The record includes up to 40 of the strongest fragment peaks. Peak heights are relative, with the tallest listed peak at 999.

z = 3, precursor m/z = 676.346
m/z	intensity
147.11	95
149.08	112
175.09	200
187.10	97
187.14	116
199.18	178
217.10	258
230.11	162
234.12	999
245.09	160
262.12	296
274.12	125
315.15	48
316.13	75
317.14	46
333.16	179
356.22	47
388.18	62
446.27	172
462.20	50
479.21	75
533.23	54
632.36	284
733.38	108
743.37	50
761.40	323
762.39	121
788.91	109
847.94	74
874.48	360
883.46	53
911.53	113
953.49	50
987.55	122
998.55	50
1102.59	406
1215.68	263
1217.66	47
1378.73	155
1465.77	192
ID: NFATQSYIDIIEWGNKK
Confidence: 0.99
Elemental formula: C93H139N23O28; Calculated mass: 2026.0160 Da; Share of listed intensity explained: 74%; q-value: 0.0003
Peaks accounted for: 147.11: y1 | 446.27: y4 | 632.36: y5 | 761.40: y6 | 874.48: y7 | 987.55: y8 | 1102.59: y9 | 1215.68: y10 | 1378.73: y11 | 1465.77: y12 | 733.38: y12(2+) | 847.94: y14(2+) | 883.46: y15(2+) | 262.12: b2 | 333.16: b3 | 788.91: y13-NH3(2+) | 245.09: b2-NH3 | 315.15: b3-H2O | 316.13: b3-NH3 | 234.12: a2 | 230.11: internal TQ | 388.18: internal ATQS | 479.21: internal SYID

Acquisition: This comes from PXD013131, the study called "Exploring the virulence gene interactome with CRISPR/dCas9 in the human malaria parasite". The sample was sourced from Plasmodium falciparum 3D7. The sample: strain: 3D7. Cleaved with trypsin. The measurements used Q Exactive HF-X as the mass spectrometer and HCD for fragmentation.